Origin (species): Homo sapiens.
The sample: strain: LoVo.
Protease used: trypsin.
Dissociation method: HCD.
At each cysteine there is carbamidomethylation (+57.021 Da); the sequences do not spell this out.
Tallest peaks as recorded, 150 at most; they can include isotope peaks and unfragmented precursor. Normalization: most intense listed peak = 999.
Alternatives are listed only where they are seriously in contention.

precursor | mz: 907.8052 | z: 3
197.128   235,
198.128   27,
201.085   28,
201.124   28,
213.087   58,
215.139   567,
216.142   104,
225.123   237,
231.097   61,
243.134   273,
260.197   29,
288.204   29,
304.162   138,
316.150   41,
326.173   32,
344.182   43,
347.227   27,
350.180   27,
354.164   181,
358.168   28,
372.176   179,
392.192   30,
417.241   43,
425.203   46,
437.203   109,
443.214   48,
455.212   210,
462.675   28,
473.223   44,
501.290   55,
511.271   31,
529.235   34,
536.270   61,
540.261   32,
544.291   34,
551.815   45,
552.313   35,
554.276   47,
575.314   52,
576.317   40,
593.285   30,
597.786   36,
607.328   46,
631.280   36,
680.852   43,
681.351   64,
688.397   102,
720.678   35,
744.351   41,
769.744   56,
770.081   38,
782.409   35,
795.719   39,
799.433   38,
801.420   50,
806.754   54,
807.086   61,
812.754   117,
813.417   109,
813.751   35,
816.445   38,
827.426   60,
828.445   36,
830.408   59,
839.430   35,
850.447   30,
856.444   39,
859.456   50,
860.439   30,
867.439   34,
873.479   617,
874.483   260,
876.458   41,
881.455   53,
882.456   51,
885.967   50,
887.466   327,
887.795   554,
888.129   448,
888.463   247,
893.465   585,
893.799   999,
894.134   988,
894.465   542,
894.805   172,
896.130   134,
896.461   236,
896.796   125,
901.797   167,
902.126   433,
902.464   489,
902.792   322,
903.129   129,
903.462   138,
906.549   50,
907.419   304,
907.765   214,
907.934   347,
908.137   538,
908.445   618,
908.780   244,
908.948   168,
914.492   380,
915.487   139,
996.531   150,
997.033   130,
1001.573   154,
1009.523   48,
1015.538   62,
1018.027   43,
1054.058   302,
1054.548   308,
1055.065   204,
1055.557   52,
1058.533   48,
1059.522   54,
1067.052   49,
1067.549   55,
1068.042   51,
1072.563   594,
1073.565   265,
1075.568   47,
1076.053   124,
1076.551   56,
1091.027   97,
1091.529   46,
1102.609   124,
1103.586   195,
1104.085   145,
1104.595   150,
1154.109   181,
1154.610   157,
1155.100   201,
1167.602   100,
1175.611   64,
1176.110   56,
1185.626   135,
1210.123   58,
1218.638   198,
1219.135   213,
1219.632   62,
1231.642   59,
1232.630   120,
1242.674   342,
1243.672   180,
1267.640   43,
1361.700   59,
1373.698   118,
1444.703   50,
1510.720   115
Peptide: ELETVDFK(carb)DKLEETKGQINNSIK
Match probability: 60%
Next best: ELETVDFKDK(carb)LEETKGQINNSIK, 35%
Too few site-determining ions to place the modification firmly.
Protein match: Serpin B5 (SERPINB5, P36952)
Annotation for the first candidate:
| m/z | ion |
|---|---|
| 215.139 | a2 |
| 216.142 | a2 13C |
| 225.123 | b2-H2O |
| 243.134 | b2 |
| 260.197 | y2 |
| 316.150 | int(TVD) |
| 344.182 | a3 |
| 347.227 | y3 |
| 354.164 | b3-H2O |
| 372.176 | b3 |
| 455.212 | b4-H2O |
| 473.223 | b4 |
| 501.290 | y9^2 |
| 551.815 | y10^2 |
| 552.313 | y10^2 13C |
| 554.276 | b5-H2O |
| 575.314 | y5 |
| 576.317 | y5 13C |
| 607.328 | y11-H2O^2 |
| 680.852 | y12^2 |
| 681.351 | b11^2 |
| 688.397 | y6 |
| 799.433 | y7-NH3 |
| 850.447 | y15-NH3^2 |
| 856.444 | y8-NH3 |
| 873.479 | y8 |
| 874.483 | y8 13C |
| 901.797 | precursor-H2O^3 |
| 902.126 | precursor-NH3^3 |
| 902.464 | precursor-NH3^3 13C |
| 902.792 | precursor-NH3^3 13C2 |
| 903.129 | precursor-NH3^3 13C3 |
| 1001.573 | y9 |
| 1009.523 | y17-NH3^2 |
| 1067.052 | y18-NH3^2 |
| 1067.549 | y18-NH3^2 13C |
| 1068.042 | y18-NH3^2 13C2 |
| 1075.568 | y18^2 |
| 1102.609 | y10 |
| 1175.611 | y20^2 |
| 1176.110 | y20^2 13C |
| 1361.700 | b11 |